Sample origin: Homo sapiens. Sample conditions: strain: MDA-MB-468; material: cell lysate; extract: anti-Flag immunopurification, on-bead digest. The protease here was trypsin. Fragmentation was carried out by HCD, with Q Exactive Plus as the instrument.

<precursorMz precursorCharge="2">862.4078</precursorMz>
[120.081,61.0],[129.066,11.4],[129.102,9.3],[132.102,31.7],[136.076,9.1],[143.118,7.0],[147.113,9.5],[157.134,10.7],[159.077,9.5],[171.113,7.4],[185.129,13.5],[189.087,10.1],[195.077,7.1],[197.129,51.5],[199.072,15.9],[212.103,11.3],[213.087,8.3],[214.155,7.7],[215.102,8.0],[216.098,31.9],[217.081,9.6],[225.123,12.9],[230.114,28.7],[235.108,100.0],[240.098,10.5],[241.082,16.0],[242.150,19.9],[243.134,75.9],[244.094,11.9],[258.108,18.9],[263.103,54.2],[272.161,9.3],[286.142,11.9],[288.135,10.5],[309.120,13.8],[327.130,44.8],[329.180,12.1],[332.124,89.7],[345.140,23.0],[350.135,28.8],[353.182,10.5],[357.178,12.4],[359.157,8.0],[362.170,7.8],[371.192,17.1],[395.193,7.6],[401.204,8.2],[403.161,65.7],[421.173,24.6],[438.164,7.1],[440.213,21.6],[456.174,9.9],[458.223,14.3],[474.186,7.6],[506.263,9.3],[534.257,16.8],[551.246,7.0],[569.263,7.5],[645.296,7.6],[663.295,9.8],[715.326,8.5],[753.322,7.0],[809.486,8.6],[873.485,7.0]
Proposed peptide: DFSALESQLQDTQEL (prob. 0.90)
Modifications: none; Elemental formula: C73H114N18O30; Intensity explained: 76%; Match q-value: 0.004; Protein match: Myosin-9 (MYH9, P35579); Position in protein: 1302-1316; Neutral mass: 1722.801 Da; Specificity: one end was not made by the enzyme; Order not shown by the fragments: D1-F2, S7-E14
Fragment matches:
mz,ion
132.102,y1
263.103,b2
350.135,b3
421.173,b4
534.257,b5
663.295,b6
243.134,y2-H2O
371.192,y3-H2O
715.326,y6-H2O
332.124,b3-H2O
403.161,b4-H2O
235.108,a2
506.263,a5
157.134,internal AL-CO
159.077,internal SA
185.129,internal AL
189.087,internal ES-CO
199.072,internal ES-H2O
212.103,internal TQ-H2O
214.155,internal QL-CO
216.098,internal SQ
217.081,internal ES
230.114,internal TQ
240.098,internal QE-H2O
242.150,internal QL
244.094,internal QD
258.108,internal QE
272.161,internal SAL
327.130,internal ESQ-H2O
329.180,internal SQL
345.140,internal ESQ
357.178,internal LQD
359.157,internal TQE
401.204,internal SALE
458.223,internal LESQ
474.186,internal DTQE
120.081,Imm-F